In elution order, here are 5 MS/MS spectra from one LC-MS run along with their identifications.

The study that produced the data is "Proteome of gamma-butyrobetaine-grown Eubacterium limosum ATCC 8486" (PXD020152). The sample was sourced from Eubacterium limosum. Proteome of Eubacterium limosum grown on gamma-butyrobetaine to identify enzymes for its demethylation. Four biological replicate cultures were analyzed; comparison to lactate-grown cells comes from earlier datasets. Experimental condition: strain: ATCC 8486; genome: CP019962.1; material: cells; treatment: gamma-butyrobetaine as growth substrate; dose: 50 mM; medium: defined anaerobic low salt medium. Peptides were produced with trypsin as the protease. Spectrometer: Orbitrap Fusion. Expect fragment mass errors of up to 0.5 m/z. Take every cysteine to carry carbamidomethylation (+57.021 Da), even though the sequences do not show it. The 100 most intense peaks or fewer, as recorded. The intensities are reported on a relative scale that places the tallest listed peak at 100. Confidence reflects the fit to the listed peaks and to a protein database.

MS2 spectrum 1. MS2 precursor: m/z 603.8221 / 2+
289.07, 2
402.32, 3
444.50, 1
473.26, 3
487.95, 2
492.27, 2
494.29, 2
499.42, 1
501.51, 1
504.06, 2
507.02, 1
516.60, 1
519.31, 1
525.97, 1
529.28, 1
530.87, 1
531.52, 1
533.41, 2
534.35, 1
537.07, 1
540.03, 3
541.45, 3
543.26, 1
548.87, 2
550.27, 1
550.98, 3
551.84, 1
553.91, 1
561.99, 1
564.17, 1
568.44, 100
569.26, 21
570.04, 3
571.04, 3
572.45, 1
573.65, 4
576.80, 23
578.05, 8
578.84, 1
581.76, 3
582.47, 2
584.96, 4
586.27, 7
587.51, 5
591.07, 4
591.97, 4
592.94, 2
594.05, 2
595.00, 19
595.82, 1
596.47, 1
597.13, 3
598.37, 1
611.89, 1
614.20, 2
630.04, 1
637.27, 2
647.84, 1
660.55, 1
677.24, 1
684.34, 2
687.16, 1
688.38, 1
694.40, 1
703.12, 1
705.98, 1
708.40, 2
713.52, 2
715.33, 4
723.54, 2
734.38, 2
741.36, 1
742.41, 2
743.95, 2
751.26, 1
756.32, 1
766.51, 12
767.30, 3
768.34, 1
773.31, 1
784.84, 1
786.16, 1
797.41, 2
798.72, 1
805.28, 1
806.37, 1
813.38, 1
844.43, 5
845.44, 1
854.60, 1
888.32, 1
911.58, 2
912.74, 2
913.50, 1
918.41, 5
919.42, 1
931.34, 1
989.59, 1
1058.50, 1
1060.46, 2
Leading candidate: GASFEIEAIAAK
Confidence in the match: very likely, 90%
Annotated peaks: 289.07 is y(3) | 402.32 is y(4) | 473.26 is y(5) | 595.00 is precursor-H2O²⁺ | 715.33 is y(7) | 734.38 is b(7) | 844.43 is y(8) | 845.44 is y(8) iso1 | 918.41 is b(9) | 919.42 is b(9) iso1

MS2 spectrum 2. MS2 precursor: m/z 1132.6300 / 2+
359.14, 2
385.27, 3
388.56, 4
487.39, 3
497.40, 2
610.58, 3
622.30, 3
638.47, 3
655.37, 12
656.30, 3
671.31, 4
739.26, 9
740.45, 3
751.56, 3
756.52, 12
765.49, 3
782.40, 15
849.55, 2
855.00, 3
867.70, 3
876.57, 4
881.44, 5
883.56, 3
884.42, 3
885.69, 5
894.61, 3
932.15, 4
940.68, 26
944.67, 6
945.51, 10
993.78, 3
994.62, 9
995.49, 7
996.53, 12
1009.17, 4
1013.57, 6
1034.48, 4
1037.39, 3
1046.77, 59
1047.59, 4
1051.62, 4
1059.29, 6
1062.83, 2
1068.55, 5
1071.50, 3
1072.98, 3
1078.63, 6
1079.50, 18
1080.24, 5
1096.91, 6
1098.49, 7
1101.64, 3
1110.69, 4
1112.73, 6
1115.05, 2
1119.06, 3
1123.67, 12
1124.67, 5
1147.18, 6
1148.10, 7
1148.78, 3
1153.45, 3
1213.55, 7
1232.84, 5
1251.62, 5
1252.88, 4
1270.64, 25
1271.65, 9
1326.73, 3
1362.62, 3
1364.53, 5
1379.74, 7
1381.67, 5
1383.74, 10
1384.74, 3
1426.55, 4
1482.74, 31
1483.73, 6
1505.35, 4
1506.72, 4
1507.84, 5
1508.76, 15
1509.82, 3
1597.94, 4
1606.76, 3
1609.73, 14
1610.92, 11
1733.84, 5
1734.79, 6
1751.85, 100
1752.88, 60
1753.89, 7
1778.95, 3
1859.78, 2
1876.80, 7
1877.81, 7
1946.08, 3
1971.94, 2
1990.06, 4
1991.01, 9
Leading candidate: GDVLKPGDVIGTVQETPAVLQK
Confidence in the match: near certain, 99%
Annotated peaks: 385.27 is b(4) | 487.39 is y(4) | 655.37 is y(6) | 656.30 is y(6) iso1 | 739.26 is y(7)-NH3 | 740.45 is y(7)-NH3 iso1 | 756.52 is y(7) | 765.49 is b(8)-NH3 | 782.40 is b(8) | 876.57 is y(17)²⁺ | 881.44 is b(9) | 940.68 is y(18)²⁺ | 994.62 is b(10) | 996.53 is y(9)-NH3 | 1013.57 is y(9) | 1034.48 is b(11)-NH3 | 1046.77 is y(20)²⁺ | 1051.62 is b(11) | 1112.73 is y(10) | 1123.67 is precursor-H2O²⁺ | 1213.55 is y(11) | 1251.62 is b(13) | 1270.64 is y(12) | 1271.65 is y(12) iso1 | 1362.62 is b(14)-NH3 | 1379.74 is b(14) | 1383.74 is y(13) | 1384.74 is y(13) iso1 | 1482.74 is y(14) | 1483.73 is y(14) iso1 | 1508.76 is b(15) | 1509.82 is b(15) iso1 | 1597.94 is y(15) | 1609.73 is b(16) | 1610.92 is b(16) iso1 | 1733.84 is y(17)-H2O | 1734.79 is y(17)-NH3 | 1751.85 is y(17) | 1752.88 is y(17) iso1 | 1971.94 is b(20)-H2O | 1990.06 is b(20)

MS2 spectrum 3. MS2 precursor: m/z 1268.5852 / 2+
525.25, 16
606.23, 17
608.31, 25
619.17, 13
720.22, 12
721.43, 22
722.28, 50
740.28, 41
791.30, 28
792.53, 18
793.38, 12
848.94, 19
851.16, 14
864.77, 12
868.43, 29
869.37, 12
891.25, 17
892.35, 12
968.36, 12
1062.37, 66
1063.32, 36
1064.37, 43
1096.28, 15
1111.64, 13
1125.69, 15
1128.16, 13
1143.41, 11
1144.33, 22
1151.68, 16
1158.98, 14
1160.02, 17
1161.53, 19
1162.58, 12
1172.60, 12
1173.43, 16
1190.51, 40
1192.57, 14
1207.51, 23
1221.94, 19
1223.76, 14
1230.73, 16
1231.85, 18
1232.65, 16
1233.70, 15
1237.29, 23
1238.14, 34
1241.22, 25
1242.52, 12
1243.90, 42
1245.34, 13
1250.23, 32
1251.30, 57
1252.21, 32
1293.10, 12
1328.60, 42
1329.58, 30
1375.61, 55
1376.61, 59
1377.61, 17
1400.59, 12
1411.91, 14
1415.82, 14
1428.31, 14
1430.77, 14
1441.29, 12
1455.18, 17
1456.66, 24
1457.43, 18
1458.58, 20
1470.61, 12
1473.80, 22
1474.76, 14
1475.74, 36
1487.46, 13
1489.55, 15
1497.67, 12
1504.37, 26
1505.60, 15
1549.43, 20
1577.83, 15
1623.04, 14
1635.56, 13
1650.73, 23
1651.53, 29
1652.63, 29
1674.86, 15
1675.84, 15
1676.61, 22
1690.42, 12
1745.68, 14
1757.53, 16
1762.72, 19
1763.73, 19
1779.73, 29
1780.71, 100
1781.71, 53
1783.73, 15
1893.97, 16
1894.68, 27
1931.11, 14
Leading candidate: EGENLTIEFQNAQGDVANADMAAK
Confidence in the match: very likely, 90%
Annotated peaks: 525.25 is b(5)-H2O | 606.23 is y(6) | 720.22 is y(7) | 740.28 is b(7)-NH3 | 791.30 is y(8) | 868.43 is b(8)-H2O | 1062.37 is y(11) | 1063.32 is y(11) iso1 | 1143.41 is b(10)-H2O | 1161.53 is b(10) | 1162.58 is b(10) iso1 | 1173.43 is y(12)-NH3 | 1190.51 is y(12) | 1328.60 is b(12)-H2O | 1375.61 is y(14) | 1376.61 is y(14) iso1 | 1456.66 is b(13)-H2O | 1650.73 is y(16) | 1651.53 is y(16) iso1 | 1745.68 is b(16) | 1762.72 is y(17)-NH3 | 1763.73 is y(17)-NH3 iso1 | 1779.73 is y(17)

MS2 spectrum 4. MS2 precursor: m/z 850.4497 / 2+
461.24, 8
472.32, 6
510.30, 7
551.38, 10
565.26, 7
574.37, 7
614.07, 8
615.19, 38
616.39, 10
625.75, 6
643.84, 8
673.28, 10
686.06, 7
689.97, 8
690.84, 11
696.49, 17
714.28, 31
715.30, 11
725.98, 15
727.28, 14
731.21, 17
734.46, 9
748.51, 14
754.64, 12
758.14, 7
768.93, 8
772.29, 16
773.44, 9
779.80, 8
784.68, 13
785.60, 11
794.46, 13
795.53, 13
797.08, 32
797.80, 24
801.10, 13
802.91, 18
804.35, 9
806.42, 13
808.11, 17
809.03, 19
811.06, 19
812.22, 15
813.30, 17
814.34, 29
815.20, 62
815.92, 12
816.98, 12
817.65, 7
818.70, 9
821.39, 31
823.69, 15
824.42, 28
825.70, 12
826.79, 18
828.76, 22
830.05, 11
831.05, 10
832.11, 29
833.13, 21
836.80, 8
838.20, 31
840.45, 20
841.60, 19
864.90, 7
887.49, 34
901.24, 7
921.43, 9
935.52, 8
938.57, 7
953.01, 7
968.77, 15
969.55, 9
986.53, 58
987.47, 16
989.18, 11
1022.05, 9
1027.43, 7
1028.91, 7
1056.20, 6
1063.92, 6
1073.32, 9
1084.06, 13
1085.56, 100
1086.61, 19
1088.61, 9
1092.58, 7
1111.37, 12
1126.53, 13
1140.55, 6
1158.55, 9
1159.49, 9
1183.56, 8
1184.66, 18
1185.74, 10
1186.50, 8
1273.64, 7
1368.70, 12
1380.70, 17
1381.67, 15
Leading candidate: GM(+15.99)DPVVVVDVVLENAK
Confidence in the match: near certain, 99%
Annotated peaks: 461.24 is y(4) | 574.37 is y(5) | 615.19 is b(6) | 616.39 is b(6) iso1 | 673.28 is y(6) | 690.84 is y(13)²⁺ | 714.28 is b(7) | 715.30 is b(7) iso1 | 748.51 is y(14)²⁺ | 772.29 is y(7) | 773.44 is y(7) iso1 | 813.30 is b(8) | 887.49 is y(8) | 986.53 is y(9) | 987.47 is y(9) iso1 | 1027.43 is b(10) | 1085.56 is y(10) | 1086.61 is y(10) iso1 | 1126.53 is b(11) | 1184.66 is y(11) | 1185.74 is y(11) iso1 | 1368.70 is b(13) | 1380.70 is y(13) | 1381.67 is y(13) iso1

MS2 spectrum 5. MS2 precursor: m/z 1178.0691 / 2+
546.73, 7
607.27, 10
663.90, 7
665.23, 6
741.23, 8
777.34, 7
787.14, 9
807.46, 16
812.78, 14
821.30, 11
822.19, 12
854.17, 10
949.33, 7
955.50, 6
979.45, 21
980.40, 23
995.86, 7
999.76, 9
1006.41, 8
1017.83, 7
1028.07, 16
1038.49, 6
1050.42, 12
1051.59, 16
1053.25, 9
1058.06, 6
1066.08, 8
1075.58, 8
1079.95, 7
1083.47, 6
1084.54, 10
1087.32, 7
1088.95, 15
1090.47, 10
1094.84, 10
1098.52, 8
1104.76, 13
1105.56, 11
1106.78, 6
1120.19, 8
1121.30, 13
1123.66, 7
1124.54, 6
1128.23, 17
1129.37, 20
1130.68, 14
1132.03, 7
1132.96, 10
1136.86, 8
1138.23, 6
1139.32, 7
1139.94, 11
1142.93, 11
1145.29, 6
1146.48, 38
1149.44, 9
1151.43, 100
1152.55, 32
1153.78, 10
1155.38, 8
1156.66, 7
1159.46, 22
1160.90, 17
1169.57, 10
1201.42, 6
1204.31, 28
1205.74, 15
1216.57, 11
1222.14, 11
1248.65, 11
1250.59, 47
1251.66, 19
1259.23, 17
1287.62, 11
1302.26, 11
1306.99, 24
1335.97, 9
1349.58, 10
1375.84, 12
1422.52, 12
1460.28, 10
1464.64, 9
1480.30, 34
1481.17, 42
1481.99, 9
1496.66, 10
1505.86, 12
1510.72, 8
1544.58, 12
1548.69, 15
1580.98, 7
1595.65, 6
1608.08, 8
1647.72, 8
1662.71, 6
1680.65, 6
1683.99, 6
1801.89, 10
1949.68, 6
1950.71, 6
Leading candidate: M(+15.99)GLEVEESDVVTAGDVTAEFLK
Confidence in the match: near certain, 99%
Annotated peaks: 607.27 is y(5) | 807.46 is y(7) | 979.45 is y(9) | 1006.41 is b(9) | 1050.42 is y(10) | 1087.32 is b(10)-H2O | 1104.76 is y(21)²⁺ | 1151.43 is y(11) | 1152.55 is y(11) iso1 | 1204.31 is b(11) | 1250.59 is y(12) | 1251.66 is y(12) iso1 | 1287.62 is b(12)-H2O | 1349.58 is y(13) | 1464.64 is y(14) | 1548.69 is b(15) | 1647.72 is b(16) | 1662.71 is y(16)-H2O | 1680.65 is y(16) | 1801.89 is b(18)-H2O